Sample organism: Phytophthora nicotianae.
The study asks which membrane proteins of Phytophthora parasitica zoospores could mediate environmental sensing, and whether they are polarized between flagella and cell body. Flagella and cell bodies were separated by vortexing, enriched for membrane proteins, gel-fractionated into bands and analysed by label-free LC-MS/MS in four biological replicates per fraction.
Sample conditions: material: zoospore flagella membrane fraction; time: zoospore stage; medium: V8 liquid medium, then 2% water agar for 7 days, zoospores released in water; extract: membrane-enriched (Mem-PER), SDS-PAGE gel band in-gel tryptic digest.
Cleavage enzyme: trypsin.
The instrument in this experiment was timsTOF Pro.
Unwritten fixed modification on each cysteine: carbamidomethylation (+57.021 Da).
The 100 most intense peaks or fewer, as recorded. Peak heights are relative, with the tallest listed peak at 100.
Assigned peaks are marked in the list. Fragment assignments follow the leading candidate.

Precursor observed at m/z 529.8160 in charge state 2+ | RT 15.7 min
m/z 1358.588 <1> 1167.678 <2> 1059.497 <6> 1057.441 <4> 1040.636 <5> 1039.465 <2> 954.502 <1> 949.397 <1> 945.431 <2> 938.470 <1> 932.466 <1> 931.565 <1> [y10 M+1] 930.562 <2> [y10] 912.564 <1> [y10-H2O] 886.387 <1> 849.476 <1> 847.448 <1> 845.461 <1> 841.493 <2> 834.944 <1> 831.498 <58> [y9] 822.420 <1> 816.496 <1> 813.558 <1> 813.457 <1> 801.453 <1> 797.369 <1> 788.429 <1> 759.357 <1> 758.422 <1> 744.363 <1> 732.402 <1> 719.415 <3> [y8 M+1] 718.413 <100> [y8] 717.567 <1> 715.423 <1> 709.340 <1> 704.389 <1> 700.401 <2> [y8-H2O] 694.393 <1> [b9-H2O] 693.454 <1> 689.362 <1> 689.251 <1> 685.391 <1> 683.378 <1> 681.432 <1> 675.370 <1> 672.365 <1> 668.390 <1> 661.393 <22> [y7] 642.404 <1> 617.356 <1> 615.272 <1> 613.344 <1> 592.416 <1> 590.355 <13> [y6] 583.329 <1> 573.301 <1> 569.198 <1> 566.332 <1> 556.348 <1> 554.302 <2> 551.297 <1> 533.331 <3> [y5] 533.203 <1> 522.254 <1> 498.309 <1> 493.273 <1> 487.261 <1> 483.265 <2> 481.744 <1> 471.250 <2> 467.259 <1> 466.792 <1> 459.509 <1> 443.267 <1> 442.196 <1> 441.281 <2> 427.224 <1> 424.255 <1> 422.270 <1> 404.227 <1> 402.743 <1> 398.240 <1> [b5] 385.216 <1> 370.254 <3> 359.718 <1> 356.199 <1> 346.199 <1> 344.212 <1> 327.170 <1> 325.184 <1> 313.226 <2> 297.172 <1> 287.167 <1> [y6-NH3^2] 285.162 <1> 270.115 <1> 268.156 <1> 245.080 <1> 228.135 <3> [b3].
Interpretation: GAVIGAGSVVTK
P(correct): 0.99
Elemental formula: C46H83N13O15 | Calculated mass: 1057.6132 Da | Cleavages seen: 6 of 11 | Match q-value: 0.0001 | Neutral mass: 1057.617 Da